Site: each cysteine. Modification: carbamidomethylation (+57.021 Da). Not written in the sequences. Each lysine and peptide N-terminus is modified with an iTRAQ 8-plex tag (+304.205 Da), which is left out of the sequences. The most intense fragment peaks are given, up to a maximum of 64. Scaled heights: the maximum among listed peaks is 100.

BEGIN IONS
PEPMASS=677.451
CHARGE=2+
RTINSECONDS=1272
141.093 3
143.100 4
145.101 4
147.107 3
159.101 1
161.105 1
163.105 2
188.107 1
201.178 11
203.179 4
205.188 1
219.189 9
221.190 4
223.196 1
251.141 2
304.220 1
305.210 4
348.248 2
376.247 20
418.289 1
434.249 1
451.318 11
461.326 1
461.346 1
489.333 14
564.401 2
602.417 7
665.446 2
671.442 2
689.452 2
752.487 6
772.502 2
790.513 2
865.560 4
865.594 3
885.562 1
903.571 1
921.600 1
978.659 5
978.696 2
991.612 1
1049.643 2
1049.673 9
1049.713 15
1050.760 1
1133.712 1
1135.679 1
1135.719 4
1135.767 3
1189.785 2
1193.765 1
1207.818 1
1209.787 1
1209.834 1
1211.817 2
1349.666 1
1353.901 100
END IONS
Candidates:
#1 AILSTIK (confidence 99%)
Mods: only the fixed ones; Explained intensity: 29%; Backbone bonds with an ion: 6 of 6; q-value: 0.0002; Protein's organism: Arachis hypogaea; Residues whose order the peaks leave open: none
Assigned peaks:
305.21  cleaved tag
376.25  b1
451.32  y1
461.35  a2
489.33  b2
564.40  y2
602.42  b3
665.45  y3
671.44  b4-H2O
689.45  b4
752.49  y4
772.50  b5-H2O
790.51  b5
865.56  y5
885.56  b6-H2O
903.57  b6
978.66  y6

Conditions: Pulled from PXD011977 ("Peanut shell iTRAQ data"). Sample origin: Arachis hypogaea. Sample conditions: run type: fraction series; material: shell; extract: high-pH reversed-phase peptide fraction; itraq channels: mixed treatment conditions. The proteins had been digested by trypsin. Instrument of acquisition: TripleTOF 5600.